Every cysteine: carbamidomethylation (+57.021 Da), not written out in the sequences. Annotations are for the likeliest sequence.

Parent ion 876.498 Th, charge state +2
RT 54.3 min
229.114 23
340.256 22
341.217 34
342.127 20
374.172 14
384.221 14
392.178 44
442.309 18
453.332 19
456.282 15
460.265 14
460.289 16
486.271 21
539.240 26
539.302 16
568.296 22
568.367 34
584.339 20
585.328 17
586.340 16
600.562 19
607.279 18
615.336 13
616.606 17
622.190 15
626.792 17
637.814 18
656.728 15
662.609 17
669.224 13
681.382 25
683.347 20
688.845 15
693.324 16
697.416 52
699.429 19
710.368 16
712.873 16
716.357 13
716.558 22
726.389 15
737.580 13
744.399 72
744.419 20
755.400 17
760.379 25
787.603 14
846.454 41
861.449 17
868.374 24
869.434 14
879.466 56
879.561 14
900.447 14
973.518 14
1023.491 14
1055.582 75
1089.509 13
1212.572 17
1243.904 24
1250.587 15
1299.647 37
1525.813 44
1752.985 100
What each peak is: 340.256 (b3+); 342.127 (DEP internal); 568.367 (b5+); 697.416 (b6+); 726.389 (y8-H2O+); 744.399 (y8+); 1055.582 (y11+); 1299.647 (y13+); 1525.813 (y15+)
Plausible peptides:
1) LLILDEPLTGLDAAAAR, probability 0.90
Molecular formula: C78H134N20O25 | Share of listed intensity explained: 24% | Bonds covered: 6 of 16 | Protein match: ABC transporter ATP-binding protein (CCNA_00881, A0A0H3C816) | Location: 159-175 | Species: Caulobacter vibrioides | Neutral mass: 1750.981 Da | Stretches of unproven order: P7-T9, G10-R17

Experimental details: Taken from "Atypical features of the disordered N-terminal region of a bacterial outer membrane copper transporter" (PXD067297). The sample was obtained from Caulobacter vibrioides NA1000. The digestion used trypsin. What were the spectra measured on? timsTOF Pro.